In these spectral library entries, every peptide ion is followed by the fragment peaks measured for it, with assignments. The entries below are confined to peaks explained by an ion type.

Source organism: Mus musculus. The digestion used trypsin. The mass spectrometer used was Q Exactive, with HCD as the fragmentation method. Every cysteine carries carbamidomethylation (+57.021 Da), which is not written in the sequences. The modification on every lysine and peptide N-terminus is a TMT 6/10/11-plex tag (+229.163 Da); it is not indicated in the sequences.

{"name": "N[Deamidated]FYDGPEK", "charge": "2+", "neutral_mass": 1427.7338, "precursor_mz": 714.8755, "peaks": [[1084.55, 119, "y7"], [1066.54, 11, "y7-H2O"], [1053.47, 15, "b7"], [937.48, 37, "y6"], [827.38, 20, "b5"], [774.42, 37, "y5"], [770.35, 178, "b4"], [705.87, 15, "p-H2O++"], [659.39, 524, "y4"], [655.33, 34, "b3"], [641.38, 18, "y4-H2O"], [627.33, 25, "a3"], [602.37, 61, "y3"], [505.32, 19, "y2"], [492.27, 70, "b2"], [487.31, 26, "y2-H2O"], [464.27, 10, "a2"], [376.28, 220, "y1"], [345.20, 999, "b1"], [230.17, 519, "tag ion"], [136.08, 45, "immonium Y"], [120.08, 15, "immonium F"], [102.06, 15, "immonium E"]]}
Conf.: 0.99

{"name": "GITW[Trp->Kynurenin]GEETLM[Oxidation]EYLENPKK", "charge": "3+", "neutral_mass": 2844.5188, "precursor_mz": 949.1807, "peaks": [[1432.71, 74, "b11-CH4SO"], [1349.82, 65, "y7"], [1303.68, 76, "b10-CH4SO"], [1220.64, 105, "b9"], [1186.75, 141, "y6"], [1107.56, 178, "b8"], [1089.54, 87, "b8-H2O"], [1073.67, 205, "y5"], [1006.50, 409, "b7"], [988.49, 66, "b7-H2O"], [944.63, 287, "y4"], [928.18, 517, "p-CH4SO+++ isotope"], [927.85, 271, "p-CH4SO+++"], [830.59, 699, "y3"], [748.42, 121, "b5"], [733.53, 80, "y2"], [730.41, 62, "b5-H2O"], [691.40, 285, "b4"], [675.41, 147, "y7++"], [593.88, 133, "y6++"], [537.34, 103, "y5++"], [501.32, 370, "b3"], [472.82, 496, "y4++"], [464.31, 67, "y4-NH3++"], [455.32, 168, "internal PK"], [415.80, 553, "y3++"], [400.28, 530, "b2"], [376.28, 617, "y1"], [372.28, 353, "a2"], [287.19, 507, "b1"], [277.09, 86, "internal M[Oxidation]E"], [259.20, 129, "a1"], [259.07, 69, "internal M[Oxidation]E-H2O"], [230.17, 999, "tag ion"], [136.08, 234, "immonium Y"]]}
Conf.: 0.90